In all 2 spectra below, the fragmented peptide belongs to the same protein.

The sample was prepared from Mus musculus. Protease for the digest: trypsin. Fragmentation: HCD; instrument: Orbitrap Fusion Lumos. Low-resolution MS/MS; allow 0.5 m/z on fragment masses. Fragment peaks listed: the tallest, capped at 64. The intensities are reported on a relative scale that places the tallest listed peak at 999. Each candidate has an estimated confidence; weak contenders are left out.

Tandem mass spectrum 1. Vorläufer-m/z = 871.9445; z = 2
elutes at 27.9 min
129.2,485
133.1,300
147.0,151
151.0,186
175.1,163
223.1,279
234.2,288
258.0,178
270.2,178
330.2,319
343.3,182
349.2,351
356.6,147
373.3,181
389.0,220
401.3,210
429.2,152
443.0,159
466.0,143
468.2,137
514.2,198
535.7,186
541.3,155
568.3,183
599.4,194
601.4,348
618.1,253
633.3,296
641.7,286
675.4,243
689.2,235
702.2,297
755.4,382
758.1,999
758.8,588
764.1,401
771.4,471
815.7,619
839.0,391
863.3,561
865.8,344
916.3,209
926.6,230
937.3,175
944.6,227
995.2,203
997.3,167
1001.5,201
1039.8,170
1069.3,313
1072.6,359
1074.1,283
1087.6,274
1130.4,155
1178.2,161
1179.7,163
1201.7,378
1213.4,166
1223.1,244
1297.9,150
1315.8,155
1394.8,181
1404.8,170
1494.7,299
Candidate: LDTVLEKSEEHIDSK
Estimated confidence: very strong, 99%
Explained peaks: y1 at 147.0, y2 at 234.2, y3 at 349.2, y5 at 599.4, y8 at 944.6, y9 at 1072.6, y10 at 1201.7, y10 2+ at 601.4, y13 2+ at 758.1, y14 2+ at 815.7, b3 at 330.2, b4 at 429.2, b12 at 1394.8, b13 2+ at 755.4, y1-H2O at 129.2, a4 at 401.3, precursor-H2O 2+ at 863.3

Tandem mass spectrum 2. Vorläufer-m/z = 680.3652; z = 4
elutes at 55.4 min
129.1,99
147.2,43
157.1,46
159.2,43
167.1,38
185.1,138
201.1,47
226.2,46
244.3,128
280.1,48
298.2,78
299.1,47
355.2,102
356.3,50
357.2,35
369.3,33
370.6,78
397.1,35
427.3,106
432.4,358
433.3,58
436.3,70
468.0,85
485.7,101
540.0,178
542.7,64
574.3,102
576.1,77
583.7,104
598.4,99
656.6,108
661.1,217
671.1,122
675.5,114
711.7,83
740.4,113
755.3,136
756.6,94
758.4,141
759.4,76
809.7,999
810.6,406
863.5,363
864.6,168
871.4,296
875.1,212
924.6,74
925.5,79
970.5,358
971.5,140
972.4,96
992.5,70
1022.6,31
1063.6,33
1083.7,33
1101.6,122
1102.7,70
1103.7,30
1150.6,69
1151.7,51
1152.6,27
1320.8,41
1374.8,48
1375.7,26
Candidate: KQSTEPSIVMPSIGLSAEPPAPKEPK
Estimated confidence: very strong, 99%
Explained peaks: y1 at 147.2, y2 at 244.3, y5 at 598.4, y8 at 863.5, y8 2+ at 432.4, y9 at 992.5, y10 at 1063.6, y11 at 1150.6, y13 at 1320.8, y13 2+ at 661.1, y16 2+ at 809.7, y16 3+ at 540.0, y17 2+ at 875.1, y17 3+ at 583.7, y18 2+ at 924.6, b5 at 574.3, b7 at 758.4, b8 at 871.4, b8 2+ at 436.3, b9 at 970.5, b9 2+ at 485.7, b10 at 1101.6, y2-H2O at 226.2, y3-H2O at 355.2, b4-H2O at 427.3, b7-H2O at 740.4, y1-H2O or b2 2+ at 129.1, b7 13C at 759.4, y8 13C at 864.6, b9 13C at 971.5, b10 13C at 1102.7, y11 13C at 1151.7

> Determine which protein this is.
Microtubule-associated protein 2 (Map2, P20357).